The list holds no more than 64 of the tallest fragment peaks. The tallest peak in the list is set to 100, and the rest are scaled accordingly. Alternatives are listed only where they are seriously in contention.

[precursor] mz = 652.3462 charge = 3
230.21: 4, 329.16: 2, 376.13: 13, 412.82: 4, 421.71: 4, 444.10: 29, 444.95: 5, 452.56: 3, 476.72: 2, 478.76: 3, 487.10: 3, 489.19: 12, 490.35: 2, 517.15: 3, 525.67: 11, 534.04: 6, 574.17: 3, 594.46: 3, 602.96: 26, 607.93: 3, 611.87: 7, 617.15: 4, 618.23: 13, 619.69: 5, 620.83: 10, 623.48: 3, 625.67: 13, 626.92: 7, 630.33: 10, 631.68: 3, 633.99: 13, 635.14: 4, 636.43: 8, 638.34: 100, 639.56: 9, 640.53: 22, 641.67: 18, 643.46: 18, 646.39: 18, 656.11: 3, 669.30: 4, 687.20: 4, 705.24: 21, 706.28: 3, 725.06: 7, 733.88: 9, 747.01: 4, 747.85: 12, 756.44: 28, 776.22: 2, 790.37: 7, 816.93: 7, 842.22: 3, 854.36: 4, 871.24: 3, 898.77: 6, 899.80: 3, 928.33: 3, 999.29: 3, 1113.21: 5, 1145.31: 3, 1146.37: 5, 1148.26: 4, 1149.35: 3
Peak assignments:
376.13: y1 +K[TMT6plex]
489.19: y2 +I
618.23: y3 +E
705.24: y4 +S
478.76: y6^2 +NH
756.44: y11^2
329.16: b1 +[TMT6plex]-V
444.10: b2 +D
656.11: b4 +PD
871.24: b6 +SQ
999.29: b7 +Q
625.67: b9^2 +NH
669.30: b10^2 +S
733.88: b11^2 +E
790.37: b12^2 +I
638.34: b4-18
747.85: y11-17^2 or y11-18^2
646.39: precursor-18^3
444.95: b2 13C
490.35: y2 13C
706.28: y4 13C
Interpretation: [TMT6plex]-VDPDSQQNHSEIK[TMT6plex]
ID confidence: near certain
Modified residues: a TMT 6/10/11-plex tag on the N-terminus and a TMT 6/10/11-plex tag on K13
Molecular formula: C77[13C]8H137N21[15N]2O29
Theoretical neutral mass: 1954.0162 Da
Mass error: +0.3 ppm
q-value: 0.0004
From protein: Nucleolar and spindle-associated protein 1 (NUSAP1, Q9BXS6)
Taxon: Homo sapiens
Observed mass: 1954.017 Da

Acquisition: The specimen is from Homo sapiens. The study asks why CRKL amplification drives acral melanoma and identifies CRKL interaction partners by immunoprecipitation mass spectrometry. A melanoma cell line overexpressing V5-tagged CRKL was compared with one overexpressing untagged CRKL, with anti-V5 pull-downs in replicates combined into one TMT11-plex set. Cell lysis, anti-V5 immunoprecipitation on Protein G beads, on-bead trypsin/LysC digestion, TMT11-plex labelling, high-pH reversed-phase fractionation into 4 fractions; EASY-nLC 1200 with Orbitrap Fusion Lumos, MS3 SPS. Sample conditions: strain: WM3918; material: melanoma cells; genotype: CRKL overexpression; extract: anti-V5 immunoprecipitation; multiplexed groups: V5-tagged CRKL bait (6 replicates) and untagged CRKL control (5 replicates). Enzyme used for proteolysis: trypsin. Mass spectrometer: Orbitrap Fusion Lumos. Fragmentation method: CID. Low-resolution MS/MS; allow 0.5 m/z on fragment masses.